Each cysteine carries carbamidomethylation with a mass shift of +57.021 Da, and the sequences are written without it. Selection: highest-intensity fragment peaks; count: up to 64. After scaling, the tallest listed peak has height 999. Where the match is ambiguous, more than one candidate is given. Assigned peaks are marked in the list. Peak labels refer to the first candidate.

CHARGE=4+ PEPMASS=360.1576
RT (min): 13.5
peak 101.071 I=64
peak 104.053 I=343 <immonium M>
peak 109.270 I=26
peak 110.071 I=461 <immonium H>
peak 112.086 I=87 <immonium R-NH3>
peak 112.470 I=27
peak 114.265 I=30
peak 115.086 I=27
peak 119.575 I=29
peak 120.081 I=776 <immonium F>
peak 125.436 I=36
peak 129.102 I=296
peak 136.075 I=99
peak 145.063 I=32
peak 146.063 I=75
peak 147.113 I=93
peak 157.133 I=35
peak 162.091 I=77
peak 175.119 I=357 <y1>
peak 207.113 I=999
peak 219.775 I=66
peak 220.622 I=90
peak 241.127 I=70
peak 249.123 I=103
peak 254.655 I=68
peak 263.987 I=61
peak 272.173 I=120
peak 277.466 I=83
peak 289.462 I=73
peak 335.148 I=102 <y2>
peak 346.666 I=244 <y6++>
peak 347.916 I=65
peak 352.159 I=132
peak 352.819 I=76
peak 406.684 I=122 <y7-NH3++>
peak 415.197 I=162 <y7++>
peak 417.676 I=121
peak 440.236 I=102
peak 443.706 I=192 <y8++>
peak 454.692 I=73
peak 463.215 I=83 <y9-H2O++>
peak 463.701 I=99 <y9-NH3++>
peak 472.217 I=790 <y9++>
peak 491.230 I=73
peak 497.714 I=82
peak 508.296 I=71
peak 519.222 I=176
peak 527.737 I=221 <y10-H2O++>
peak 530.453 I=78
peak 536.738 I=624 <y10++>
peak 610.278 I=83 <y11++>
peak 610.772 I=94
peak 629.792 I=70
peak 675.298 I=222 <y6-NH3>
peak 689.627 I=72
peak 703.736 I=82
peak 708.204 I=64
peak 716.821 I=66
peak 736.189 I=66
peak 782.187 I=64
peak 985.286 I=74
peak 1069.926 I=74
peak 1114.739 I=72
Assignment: MSFEGGHGGSRCR
How sure: high, 99%
Molecular formula: C56H88N22O19S2
Calculated mass: 1436.6038 Da
Neutral mass: 1436.601 Da

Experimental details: Experimental condition: run type: standard. The fragments were produced by HCD. Origin: chemical peptide synthesis.